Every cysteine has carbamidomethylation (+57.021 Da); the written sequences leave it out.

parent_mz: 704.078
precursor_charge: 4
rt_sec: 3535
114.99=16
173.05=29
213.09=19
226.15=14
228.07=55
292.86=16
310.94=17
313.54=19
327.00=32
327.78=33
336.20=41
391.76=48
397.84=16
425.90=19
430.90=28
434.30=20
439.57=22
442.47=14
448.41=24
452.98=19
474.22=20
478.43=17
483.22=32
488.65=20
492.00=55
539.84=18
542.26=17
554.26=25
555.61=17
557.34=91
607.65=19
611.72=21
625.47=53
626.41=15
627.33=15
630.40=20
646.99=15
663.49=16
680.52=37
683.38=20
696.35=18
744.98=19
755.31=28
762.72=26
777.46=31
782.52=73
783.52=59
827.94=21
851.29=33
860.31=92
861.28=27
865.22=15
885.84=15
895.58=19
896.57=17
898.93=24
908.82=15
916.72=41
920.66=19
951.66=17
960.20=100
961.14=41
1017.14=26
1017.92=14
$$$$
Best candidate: STRPDPQISLDDEFEQACVAANHGR 0.99
Monoisotopic mass: 2812.2835 Da; Share of listed intensity explained: 42%; Bond coverage: 12 of 24; Precursor neutral mass: 2812.283 Da
Annotation:
483.22: y4
554.26: y5
625.47: y6
478.43: y9++
680.52: y12++
744.98: y13++
860.31: y15++
916.72: y16++
960.20: y17++
557.34: b5
327.78: b6++
782.52: b7
391.76: b7++
895.58: b8
492.00: b9++
663.49: b12++
626.41: y6 13C

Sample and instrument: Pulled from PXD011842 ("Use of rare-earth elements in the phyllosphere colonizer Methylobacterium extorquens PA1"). Taxon: Methylorubrum extorquens PA1. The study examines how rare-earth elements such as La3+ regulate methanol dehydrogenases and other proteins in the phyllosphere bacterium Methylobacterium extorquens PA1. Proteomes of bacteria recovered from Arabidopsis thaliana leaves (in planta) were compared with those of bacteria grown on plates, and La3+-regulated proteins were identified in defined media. Sample details: strain: PA1; material: bacterial cells. The enzyme used for digestion was trypsin. Recorded with HCD fragmentation (instrument: Orbitrap Fusion). The fragment scans are low resolution (about ±0.5 m/z).